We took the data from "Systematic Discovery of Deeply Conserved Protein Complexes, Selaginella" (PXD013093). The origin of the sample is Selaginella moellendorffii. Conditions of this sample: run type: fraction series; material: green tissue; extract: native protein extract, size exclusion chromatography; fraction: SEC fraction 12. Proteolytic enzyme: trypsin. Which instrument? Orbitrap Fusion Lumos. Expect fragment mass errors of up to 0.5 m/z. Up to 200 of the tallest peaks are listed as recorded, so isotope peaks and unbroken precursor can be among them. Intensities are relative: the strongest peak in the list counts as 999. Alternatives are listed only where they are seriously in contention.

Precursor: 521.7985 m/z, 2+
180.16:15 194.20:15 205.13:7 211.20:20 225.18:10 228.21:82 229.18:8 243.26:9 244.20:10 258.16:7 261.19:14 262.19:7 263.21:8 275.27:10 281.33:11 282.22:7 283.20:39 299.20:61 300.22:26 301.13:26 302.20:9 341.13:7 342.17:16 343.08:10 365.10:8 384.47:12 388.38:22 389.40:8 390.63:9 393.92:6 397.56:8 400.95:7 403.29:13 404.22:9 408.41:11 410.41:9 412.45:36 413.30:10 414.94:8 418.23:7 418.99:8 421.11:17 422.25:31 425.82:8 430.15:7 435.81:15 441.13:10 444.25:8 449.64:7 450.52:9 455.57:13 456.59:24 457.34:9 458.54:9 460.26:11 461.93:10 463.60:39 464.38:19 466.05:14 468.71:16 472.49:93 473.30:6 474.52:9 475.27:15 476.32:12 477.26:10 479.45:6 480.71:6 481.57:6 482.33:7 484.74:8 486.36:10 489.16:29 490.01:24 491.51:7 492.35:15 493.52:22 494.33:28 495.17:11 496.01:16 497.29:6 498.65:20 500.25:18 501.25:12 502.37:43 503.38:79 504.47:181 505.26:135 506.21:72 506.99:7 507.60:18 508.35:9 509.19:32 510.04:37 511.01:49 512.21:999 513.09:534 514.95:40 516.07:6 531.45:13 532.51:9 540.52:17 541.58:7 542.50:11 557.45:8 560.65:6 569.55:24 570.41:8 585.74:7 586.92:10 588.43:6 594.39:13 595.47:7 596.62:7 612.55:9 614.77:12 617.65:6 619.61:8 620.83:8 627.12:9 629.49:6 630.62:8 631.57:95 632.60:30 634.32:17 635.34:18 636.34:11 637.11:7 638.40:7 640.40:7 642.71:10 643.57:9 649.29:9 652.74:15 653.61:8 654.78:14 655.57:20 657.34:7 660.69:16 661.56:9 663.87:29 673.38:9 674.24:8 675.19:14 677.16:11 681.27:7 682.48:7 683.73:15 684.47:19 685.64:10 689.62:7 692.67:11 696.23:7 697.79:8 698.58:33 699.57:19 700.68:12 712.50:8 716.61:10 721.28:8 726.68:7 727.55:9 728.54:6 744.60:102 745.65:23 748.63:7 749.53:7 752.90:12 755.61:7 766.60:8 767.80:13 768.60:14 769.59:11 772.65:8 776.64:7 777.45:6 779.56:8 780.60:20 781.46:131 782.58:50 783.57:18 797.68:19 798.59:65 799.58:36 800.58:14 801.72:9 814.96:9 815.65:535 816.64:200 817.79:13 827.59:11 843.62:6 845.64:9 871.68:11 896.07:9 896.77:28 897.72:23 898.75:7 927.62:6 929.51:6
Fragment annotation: 211.20 b2-17, 228.21 b2, 299.20 b3, 388.38 y3, 389.40 y3 isotope, 412.45 b4, 413.30 b4 isotope, 472.49 y8^2+, 503.38 y4, 631.57 y5, 632.60 y5 isotope, 744.60 y6, 745.65 y6 isotope, 798.59 y7-17, 799.58 y7-17 isotope, 815.65 y7, 816.64 y7 isotope, 896.77 b8
Candidate: VQALQDLQK
Probability: 99%
PTMs: none
Calculated monoisotopic mass: 1041.5819 Da
Bond coverage: 7 of 8
Precursor neutral mass: 1041.582 Da